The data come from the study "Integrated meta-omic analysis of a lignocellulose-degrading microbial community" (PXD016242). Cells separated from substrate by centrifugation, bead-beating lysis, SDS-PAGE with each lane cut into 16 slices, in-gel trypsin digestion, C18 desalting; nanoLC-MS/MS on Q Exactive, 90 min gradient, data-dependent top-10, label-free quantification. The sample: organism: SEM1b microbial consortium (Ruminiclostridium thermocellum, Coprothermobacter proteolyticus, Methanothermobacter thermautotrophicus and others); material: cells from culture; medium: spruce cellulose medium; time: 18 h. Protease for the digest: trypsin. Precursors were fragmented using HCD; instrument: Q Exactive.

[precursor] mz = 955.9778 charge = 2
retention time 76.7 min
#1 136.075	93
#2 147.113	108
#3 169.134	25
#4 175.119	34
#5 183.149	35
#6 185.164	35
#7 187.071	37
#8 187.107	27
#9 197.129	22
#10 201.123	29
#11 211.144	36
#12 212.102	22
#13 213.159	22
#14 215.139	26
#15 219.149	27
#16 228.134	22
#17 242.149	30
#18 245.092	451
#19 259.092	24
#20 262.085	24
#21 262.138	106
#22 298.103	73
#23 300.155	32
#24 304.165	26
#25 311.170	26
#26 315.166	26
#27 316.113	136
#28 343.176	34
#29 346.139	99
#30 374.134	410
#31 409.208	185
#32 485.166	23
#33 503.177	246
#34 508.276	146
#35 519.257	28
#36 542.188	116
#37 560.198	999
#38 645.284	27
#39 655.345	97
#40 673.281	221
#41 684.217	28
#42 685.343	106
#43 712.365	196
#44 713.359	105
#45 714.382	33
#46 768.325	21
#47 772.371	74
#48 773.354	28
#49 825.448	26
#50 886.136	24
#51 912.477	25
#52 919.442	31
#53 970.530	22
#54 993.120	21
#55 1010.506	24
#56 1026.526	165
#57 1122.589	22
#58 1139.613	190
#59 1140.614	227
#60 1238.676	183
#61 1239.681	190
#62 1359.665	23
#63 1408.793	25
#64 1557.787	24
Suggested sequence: FN(-nh3)EEGLVLNSLGFVFDK
Probability correct: 75%
Peak assignments: y1 at 147.113 | y2 at 262.138 | y3 at 409.208 | y4 at 508.276 | y5 at 655.345 | y6 at 712.365 | y7 at 825.448 | y8 at 912.477 | y9 at 1026.526 | y10 at 1139.613 | y11 at 1238.676 | y13 at 1408.793 | b2 at 245.092 | b3 at 374.134 | b4 at 503.177 | b5 at 560.198 | b6 at 673.281 | y10-17 at 1122.589 | b4-18 at 485.166 | b5-18 at 542.188 | a3 at 346.139 | a6 at 645.284 | int(LV-28) at 185.164 | int(EG) at 187.071 | int(SL) at 201.123 | int(LV) at 213.159 | int(LN) at 228.134 | int(EE) at 259.092 | int(EEG-18) at 298.103 | int(EGL) at 300.155 | int(GFV) at 304.165 | int(LNS) at 315.166 | int(EEG) at 316.113 | y10 M+1 at 1140.614 | y11 M+1 at 1239.681